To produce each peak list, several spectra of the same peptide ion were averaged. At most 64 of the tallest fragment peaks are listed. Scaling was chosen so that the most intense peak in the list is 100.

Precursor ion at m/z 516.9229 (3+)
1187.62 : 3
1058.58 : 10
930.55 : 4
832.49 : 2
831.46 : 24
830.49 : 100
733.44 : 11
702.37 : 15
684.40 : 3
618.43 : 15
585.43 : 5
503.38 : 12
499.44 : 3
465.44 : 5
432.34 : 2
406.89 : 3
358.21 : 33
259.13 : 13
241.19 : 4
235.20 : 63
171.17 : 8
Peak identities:
y3 +ERK: 432.34
y4 +A: 503.38
y5 +D: 618.43
y6 +D: 733.44
y7 +P: 830.49
y8^2 +V: 465.44
y9 +E: 1058.58
y10 +E: 1187.62
y6-H2O^2: 358.21
y7-H2O^2: 406.89
y10-H2O^2: 585.43
y12-H2O^2: 684.40
a2: 235.20
y7 13C: 831.46
Assignment: YVVEEVPDDAERK
How sure: almost certain
Runners-up: none close
Modified residues: none; Formula: C67H105N17O25; Intensity explained: 85%; Bond coverage: 8 of 12

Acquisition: Sample origin: Zea mays. The peptide ions were fragmented by HCD. MS2 resolution: low (0.5 m/z tolerance).